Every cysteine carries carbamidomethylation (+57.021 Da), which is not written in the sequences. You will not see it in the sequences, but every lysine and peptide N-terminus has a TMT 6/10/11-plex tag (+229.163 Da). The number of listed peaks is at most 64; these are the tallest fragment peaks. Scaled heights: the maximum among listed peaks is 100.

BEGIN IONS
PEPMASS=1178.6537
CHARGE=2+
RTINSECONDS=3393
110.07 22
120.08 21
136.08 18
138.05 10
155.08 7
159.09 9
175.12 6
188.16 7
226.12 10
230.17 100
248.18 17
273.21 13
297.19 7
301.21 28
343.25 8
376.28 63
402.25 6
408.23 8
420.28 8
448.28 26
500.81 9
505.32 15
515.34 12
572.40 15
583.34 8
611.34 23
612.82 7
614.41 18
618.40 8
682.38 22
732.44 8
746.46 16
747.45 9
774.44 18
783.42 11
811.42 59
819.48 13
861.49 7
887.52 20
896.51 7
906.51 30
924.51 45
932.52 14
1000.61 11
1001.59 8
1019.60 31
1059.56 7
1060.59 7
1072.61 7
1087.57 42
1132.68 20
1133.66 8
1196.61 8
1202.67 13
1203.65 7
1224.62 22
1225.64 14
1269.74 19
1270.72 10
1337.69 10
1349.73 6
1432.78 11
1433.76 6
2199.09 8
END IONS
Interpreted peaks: 376.28 y1; 505.32 y2; 618.40 y3; 732.44 y4; 819.48 y5; 906.51 y6; 1019.60 y7; 1132.68 y8; 1269.74 y9; 1432.78 y10; 301.21 b1; 448.28 b2; 611.34 b3; 682.38 b4; 811.42 b5; 924.51 b6; 1087.57 b7; 1224.62 b8; 612.82 b8++; 1001.59 y7-H2O; 273.21 a1; 420.28 a2; 583.34 a3; 783.42 a5; 896.51 a6; 110.07 imm H; 120.08 imm F; 136.08 imm Y; 230.17 whole tag
Call: AFYAELYHIISSNLEK (confidence 99%)
Modifications: only the fixed ones | Monoisotopic mass: 2355.2880 Da | Precursor error: +2.0 ppm | Intensity explained: 66% | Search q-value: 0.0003 | Organism: Homo sapiens | Observed mass: 2355.293 Da | Stretches of unproven order: none

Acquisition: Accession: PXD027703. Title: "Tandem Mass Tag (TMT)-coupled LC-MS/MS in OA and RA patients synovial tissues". The sample analysed here came from Homo sapiens. Recorded for this sample: run type: fraction series; material: synovial tissue; mixed groups: rheumatoid arthritis pools and osteoarthritis pools; extract: high pH reversed-phase peptide fraction. The digest was prepared with trypsin. Instrument = Q Exactive; fragmentation = HCD.